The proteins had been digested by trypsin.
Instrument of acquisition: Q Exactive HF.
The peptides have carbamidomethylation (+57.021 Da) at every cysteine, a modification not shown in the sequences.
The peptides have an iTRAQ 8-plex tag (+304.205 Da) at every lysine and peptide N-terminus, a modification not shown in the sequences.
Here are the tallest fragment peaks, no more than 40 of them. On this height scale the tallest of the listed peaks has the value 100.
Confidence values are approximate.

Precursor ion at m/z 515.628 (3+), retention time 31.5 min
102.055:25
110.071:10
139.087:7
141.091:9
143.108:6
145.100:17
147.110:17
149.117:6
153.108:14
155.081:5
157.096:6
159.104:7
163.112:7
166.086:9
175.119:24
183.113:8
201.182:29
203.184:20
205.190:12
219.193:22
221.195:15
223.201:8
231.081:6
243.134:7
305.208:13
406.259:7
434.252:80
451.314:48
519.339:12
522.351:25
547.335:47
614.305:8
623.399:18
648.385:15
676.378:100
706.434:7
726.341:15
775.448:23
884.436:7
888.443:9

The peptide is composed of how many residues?
8 residues in total.

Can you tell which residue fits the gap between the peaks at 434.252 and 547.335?
The residue matching the gap of 113.083 is leucine or isoleucine (L/I), residue mass 113.084.

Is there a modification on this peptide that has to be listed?
Yes. Present: oxidation on M5.

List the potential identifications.
ELEVM(ox)TAK
Conf.: secure

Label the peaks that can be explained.
E immonium 102.055 | LE internal 243.134 | intact tag 305.208 | a1 406.259 | b1 434.252 | y1 451.314 | a2 519.339 | y2 522.351 | b2 547.335 | y3 623.399 | a3 648.385 | b3 676.378 | y4-CH4SO 706.434 | b4 775.448

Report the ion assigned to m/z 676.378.
That peak, m/z 676.378, is b3: the first 3 residues (ELE), charge 1+.

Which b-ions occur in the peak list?
b1, b2, b3 and b4.